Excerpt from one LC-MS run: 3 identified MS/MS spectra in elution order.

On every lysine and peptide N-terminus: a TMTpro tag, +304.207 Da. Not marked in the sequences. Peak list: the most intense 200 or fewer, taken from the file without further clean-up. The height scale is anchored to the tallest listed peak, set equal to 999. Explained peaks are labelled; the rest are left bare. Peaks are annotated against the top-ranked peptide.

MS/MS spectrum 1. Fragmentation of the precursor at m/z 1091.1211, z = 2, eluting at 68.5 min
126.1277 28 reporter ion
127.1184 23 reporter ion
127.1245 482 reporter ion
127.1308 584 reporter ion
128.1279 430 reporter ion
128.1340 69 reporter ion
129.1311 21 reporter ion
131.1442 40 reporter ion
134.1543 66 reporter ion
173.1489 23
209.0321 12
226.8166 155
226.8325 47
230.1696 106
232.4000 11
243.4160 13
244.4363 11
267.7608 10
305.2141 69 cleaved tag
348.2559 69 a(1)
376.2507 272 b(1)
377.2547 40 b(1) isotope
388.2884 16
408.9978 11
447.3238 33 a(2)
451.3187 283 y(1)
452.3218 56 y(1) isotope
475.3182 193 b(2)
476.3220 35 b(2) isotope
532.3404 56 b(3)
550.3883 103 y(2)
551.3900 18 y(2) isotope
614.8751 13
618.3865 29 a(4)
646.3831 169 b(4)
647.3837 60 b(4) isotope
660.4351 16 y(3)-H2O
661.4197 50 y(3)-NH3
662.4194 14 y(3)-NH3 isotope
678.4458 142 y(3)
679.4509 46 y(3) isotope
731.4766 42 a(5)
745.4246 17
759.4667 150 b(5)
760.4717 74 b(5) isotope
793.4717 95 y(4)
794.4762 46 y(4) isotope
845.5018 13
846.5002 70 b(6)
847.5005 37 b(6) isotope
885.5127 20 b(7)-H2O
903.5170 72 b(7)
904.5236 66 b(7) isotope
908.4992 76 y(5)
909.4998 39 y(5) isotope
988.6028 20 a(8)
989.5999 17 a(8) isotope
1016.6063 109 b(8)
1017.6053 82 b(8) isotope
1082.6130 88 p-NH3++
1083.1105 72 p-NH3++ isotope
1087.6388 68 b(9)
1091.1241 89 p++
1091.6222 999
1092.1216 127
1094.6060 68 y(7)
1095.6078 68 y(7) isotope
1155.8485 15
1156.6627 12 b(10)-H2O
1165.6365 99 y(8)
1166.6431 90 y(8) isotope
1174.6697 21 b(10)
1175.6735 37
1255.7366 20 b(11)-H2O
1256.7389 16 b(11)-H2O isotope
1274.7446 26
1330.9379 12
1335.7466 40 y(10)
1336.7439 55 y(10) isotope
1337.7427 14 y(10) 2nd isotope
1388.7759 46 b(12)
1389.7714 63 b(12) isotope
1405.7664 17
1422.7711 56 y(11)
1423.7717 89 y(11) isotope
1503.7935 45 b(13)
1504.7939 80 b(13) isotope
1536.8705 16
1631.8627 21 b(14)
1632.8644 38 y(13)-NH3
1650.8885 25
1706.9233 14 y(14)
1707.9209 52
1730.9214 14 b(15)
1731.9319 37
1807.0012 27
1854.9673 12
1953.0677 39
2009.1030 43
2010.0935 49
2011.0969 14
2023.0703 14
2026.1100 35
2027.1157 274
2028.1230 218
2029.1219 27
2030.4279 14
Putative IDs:
  AVGNISGIASVDDQVK (prob. 0.99)
Calculated monoisotopic mass: 2180.2298 Da
Mass error: -1.0 ppm
Bond coverage: 15 of 15
Neutral mass: 2180.228 Da

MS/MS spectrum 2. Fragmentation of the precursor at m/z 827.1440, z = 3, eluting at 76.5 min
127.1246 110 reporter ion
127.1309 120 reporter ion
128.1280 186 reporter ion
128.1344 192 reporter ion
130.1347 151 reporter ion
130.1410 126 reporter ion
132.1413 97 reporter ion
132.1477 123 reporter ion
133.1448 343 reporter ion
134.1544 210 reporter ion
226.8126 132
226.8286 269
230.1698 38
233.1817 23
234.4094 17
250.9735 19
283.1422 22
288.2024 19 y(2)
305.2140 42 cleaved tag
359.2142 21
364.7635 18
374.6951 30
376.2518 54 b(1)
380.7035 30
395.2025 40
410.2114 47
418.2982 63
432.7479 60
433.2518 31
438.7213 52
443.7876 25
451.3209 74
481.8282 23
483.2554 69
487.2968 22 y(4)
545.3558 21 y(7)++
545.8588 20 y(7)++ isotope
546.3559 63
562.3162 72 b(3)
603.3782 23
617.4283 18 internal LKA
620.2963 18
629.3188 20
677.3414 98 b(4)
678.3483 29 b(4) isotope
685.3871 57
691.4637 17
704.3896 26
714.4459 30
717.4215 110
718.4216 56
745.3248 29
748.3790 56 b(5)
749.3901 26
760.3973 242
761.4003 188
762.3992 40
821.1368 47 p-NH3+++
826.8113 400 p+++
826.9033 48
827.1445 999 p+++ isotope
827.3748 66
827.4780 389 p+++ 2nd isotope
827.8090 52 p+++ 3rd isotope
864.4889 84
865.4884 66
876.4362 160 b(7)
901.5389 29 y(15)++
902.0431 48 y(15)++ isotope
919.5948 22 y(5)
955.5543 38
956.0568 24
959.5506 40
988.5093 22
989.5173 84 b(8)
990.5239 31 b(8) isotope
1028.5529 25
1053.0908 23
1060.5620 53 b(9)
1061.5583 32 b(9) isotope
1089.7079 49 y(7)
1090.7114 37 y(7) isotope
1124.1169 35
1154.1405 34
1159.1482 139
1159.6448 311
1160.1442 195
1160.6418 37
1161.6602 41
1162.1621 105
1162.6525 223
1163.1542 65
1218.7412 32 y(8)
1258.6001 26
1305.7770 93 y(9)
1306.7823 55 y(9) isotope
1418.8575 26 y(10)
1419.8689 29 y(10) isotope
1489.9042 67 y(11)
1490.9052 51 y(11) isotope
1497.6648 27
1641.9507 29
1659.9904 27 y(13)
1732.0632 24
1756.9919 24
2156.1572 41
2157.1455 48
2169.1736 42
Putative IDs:
  AADDAAGLAISEGLKAQIR isolated at M+1 (prob. 0.99)
Calculated monoisotopic mass: 2477.4099 Da
Bond coverage: 14 of 18
Protein: Flagellin (hag, Q6MI33)
Species: Bdellovibrio bacteriovorus
Neutral mass: 2478.410 Da (M+1 peak)

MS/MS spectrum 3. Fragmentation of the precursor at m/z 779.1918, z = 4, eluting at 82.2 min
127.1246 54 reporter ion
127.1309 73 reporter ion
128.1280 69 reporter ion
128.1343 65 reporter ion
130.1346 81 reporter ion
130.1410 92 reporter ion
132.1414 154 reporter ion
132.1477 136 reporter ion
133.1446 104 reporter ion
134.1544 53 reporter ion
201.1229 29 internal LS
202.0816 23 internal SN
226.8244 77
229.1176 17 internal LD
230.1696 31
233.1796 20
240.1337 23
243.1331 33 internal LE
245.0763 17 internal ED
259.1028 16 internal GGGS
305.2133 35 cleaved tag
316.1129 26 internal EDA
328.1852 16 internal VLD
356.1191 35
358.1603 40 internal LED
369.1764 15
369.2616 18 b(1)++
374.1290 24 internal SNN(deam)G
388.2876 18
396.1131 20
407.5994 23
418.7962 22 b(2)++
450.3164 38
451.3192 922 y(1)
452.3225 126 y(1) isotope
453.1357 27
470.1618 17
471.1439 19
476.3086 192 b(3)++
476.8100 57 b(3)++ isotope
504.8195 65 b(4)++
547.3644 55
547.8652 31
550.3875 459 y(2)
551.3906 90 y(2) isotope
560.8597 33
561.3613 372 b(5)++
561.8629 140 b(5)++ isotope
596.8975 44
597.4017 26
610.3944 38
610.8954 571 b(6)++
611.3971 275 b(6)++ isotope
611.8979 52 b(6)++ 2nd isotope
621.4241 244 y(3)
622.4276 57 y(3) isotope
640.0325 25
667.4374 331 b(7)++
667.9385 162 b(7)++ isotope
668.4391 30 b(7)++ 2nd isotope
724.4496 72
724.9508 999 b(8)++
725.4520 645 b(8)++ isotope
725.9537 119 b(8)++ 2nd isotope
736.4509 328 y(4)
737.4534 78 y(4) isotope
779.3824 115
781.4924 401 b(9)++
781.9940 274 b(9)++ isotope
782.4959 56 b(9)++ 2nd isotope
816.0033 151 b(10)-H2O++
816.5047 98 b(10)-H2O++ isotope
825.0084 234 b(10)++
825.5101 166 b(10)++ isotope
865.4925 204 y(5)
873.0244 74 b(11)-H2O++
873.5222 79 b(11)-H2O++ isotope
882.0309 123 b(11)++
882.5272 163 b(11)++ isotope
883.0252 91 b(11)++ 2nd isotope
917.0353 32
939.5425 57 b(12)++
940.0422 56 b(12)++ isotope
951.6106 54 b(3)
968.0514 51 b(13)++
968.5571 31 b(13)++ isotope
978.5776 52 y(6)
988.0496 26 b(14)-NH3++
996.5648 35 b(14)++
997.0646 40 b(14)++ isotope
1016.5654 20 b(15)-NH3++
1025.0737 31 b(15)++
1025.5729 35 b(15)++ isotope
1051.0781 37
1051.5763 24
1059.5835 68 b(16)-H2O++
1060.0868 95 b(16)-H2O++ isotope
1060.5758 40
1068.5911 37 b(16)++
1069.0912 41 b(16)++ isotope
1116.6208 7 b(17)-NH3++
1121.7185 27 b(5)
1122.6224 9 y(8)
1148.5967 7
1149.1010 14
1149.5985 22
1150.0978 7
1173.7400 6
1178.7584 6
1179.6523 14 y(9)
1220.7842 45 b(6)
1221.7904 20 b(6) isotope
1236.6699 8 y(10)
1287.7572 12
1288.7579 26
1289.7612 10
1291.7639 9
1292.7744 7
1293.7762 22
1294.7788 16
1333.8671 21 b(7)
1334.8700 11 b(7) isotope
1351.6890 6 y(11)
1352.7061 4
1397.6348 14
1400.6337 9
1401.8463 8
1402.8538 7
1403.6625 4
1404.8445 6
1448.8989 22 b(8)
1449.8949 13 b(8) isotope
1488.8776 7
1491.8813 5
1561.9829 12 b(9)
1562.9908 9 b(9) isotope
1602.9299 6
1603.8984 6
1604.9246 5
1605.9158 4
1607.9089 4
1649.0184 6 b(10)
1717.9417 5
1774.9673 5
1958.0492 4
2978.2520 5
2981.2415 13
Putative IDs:
  KVDGLVLDLSNN(deam)GGGSLEDAVK (prob. 0.85)
  KVDGLVLDLSN(deam)NGGGSLEDAVK (prob. 0.10)
The peaks do not settle the modification site.
Calculated monoisotopic mass: 3112.7437 Da
Mass error: -1.8 ppm
Bond coverage: 21 of 21
Protein: Tail-specific protease (prc, Q6MP94)
Species: Bdellovibrio bacteriovorus
Neutral mass: 3112.738 Da

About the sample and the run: Proteolytic enzyme: trypsin. These spectra were measured on Orbitrap Fusion Lumos.